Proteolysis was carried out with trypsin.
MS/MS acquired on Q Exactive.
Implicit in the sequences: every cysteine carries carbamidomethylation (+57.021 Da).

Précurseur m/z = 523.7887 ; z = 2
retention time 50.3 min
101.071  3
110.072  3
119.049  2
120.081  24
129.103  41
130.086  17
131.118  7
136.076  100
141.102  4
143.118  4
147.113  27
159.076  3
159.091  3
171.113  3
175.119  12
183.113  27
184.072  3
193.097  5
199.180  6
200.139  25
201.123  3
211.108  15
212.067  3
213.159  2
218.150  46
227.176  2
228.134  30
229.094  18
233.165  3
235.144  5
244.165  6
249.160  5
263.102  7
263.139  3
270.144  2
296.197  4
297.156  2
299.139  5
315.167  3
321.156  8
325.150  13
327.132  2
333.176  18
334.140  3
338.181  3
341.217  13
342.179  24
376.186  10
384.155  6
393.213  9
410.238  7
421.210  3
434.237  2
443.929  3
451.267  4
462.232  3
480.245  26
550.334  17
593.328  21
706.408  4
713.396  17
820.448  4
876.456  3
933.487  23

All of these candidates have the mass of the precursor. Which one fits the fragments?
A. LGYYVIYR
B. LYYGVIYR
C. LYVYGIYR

The answer is A.

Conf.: 99%
Ion assignments: imm. Y = 136.076; y7 = 933.487; y4 = 550.334; y5 = 713.396; y1 = 175.119; y2-NH3 = 321.156; internal-GYY = 384.155; y3 = 451.267; a2 = 143.118; y2 = 338.181; b2 = 171.113; y6 = 876.456; y3-NH3 = 434.237
Probable second peptide in the scan: LNNLLFDAK, charge 2, m/z 524.30; its peaks: y1 = 147.113; y2 = 218.150; b2 = 228.134; y3 = 333.176; b3 = 342.179; y4 = 480.245; y5 = 593.328; y6 = 706.408